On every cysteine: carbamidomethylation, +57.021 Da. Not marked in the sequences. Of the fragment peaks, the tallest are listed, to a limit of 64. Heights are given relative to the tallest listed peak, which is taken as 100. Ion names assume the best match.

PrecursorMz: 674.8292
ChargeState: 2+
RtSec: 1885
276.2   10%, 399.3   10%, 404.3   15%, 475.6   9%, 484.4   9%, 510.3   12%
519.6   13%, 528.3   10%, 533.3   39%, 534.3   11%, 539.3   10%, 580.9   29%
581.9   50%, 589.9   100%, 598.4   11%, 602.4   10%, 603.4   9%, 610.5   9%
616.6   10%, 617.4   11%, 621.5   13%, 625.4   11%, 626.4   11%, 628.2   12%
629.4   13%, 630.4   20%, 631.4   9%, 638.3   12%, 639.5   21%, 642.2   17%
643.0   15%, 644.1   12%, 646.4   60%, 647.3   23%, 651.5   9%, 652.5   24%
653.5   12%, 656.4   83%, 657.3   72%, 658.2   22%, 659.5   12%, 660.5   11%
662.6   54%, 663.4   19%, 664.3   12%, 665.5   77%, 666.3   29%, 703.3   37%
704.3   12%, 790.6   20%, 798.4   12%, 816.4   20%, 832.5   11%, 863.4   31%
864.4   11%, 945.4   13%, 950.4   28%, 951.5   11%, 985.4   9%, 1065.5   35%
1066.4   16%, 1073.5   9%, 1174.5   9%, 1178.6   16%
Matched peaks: 276.2 is y2 +TR | 404.3 is y3 +Q | 533.3 is y4 +E | 646.4 is y5 +L | 703.3 is y6 +G | 863.4 is y7 +C | 950.4 is y8 +S | 1065.5 is y9 +D | 1178.6 is y10 +L | 589.9 is y10²⁺ | 639.5 is y11²⁺ +V | 399.3 is b4 | 816.4 is b8 | 945.4 is b9 +E | 1073.5 is b10 +Q | 1174.5 is b11 +T | 629.4 is y5-NH3 | 798.4 is b8-H2O | 665.5 is parent-H2O²⁺ | 534.3 is y4 13C | 647.3 is y5 13C | 704.3 is y6 13C | 864.4 is y7 13C | 951.5 is y8 13C | 1066.4 is y9 13C
Call: AVLDSCGLEQTR (confidence 99%)
Elemental formula: C54H93N17O21S | Monoisotopic mass: 1347.6453 Da | Error: -1.1 ppm | Matched intensity: 47% | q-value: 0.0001 | Precursor neutral mass: 1347.644 Da | Residues the ladder does not order: none

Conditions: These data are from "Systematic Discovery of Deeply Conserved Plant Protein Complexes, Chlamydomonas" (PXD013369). organism=Chlamydomonas reinhardtii. Sample conditions: run type: fraction series; material: whole cells; fraction: 50. Protease used: trypsin. Fragmentation type: CID. Fragments were measured at unit resolution, so match them within 0.5 m/z.